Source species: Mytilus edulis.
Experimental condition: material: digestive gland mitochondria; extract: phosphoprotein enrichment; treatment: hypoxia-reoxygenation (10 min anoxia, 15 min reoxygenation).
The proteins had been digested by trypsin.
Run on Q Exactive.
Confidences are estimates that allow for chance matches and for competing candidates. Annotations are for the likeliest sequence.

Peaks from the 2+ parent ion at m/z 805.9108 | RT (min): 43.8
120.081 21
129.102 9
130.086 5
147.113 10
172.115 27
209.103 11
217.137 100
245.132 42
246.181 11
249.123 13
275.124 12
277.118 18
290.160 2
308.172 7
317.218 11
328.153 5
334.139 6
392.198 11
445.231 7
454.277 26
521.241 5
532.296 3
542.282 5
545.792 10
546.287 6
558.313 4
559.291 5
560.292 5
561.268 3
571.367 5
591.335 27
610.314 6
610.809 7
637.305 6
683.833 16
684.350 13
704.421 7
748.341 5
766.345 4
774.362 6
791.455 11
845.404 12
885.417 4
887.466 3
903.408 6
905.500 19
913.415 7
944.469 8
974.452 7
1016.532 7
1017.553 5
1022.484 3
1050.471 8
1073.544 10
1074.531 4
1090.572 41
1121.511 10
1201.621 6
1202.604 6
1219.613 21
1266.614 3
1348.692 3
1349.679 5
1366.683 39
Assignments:
120.081,Imm-F
129.102,y1-18
130.086,y1-17
147.113,y1
209.103,internal-HA
217.137,a2
245.132,b2
246.181,y2
249.123,internal-FE-28
275.124,internal-HH
277.118,internal-FE
308.172,internal-HAV
317.218,y3
334.139,internal-FEG
392.198,b3
445.231,internal-HHAV
454.277,y4
521.241,b4
545.792,y10^2
591.335,y5
610.314,y11^2
704.421,y6
791.455,y7
905.500,y8
1016.532,y9-17
1073.544,y10-17
1090.572,y10
1201.621,y11-18
1202.604,y11-17
1219.613,y11
1348.692,y12-18
1349.679,y12-17
1366.683,y12
Ranking:
  MIFEGQNSIHHAVK (99%)
Modifications: none | Chemical formula: C71H111N21O20S | Explained intensity: 73% | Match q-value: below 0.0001